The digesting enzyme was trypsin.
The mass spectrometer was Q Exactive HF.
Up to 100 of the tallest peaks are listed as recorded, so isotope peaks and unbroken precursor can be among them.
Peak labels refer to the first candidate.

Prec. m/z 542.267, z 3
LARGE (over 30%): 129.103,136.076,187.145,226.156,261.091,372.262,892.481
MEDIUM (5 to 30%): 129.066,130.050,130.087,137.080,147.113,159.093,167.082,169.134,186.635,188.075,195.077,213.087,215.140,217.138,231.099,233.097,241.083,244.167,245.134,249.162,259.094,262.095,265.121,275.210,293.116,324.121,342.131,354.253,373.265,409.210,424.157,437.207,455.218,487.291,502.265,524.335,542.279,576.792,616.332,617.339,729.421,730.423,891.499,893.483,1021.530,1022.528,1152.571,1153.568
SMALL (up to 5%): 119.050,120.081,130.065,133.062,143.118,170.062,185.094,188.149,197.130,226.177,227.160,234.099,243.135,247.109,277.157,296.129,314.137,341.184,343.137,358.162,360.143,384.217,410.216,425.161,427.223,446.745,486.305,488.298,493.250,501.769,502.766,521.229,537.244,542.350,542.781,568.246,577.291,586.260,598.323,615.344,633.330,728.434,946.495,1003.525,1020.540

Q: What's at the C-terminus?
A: Lysine, written K.

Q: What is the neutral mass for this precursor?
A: Evaluating 3 × (m/z − 1.00728) gives 1623.779 Da.

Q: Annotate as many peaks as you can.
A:
y1-H2O 129.103
y1-NH3 130.087
imm. Y 136.076
imm. Y iso1 137.080
y1 147.113
int(N(deam)P-CO) 185.094
y3++ 186.635
int(TL-CO) 187.145
int(TL-CO) iso1 188.149
int(TL-H2O) 197.130
int(N(deam)P) 213.087
int(TL) 215.140
int(LM-CO) 217.138
int(PK) 226.156
int(PK) iso1 227.160
a2 231.099
int(ME-CO) 233.097
int(ME-CO) iso1 234.099
b2-H2O 241.083
int(LE) 243.135
int(LM) 245.134
int(YL-CO) 249.162
b2 259.094
int(ME) 261.091
int(ME) iso1 262.095
int(EY-CO) 265.121
y2 275.210
int(YL) 277.157
int(EY) 293.116
int(N(deam)PK) 341.184
b3-H2O 342.131
b3-H2O iso1 343.137
y3-H2O 354.253
int(LEN(deam)) 358.162
b3 360.143
y3 372.262
y3 iso1 373.265
int(MEY) 424.157
int(MEY) iso1 425.161
y7++ 446.745
b4-H2O 455.218
y4 487.291
y4 iso1 488.298
y8-H2O++ 502.265
y8-H2O++ iso1 502.766
int(YLEN(deam)) 521.229
int(LMEY) 537.244
y9++ 576.792
y9++ iso1 577.291
b5-H2O 586.260
y5-H2O 598.323
y5 616.332
y5 iso1 617.339
y10++ 633.330
y6 729.421
y6 iso1 730.423
y7 892.481
y7 iso1 893.483
y8-H2O 1003.525
y8 1021.530
y8 iso1 1022.528
y9 1152.571
y9 iso1 1153.568

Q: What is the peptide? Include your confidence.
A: EETLMEYLEN(deam)PKK
Conf.: 0.99

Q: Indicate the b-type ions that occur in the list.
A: b2 and b3.

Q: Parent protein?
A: Cytochrome c (CYCS, P62894), residues 62 to 74 (not unique: other genes encoding it, 2).

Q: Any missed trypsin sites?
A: 1 left uncut: after K12.

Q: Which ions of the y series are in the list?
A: y1, y2, y3, y4, y5, y6, y7, y8, y9 and y10.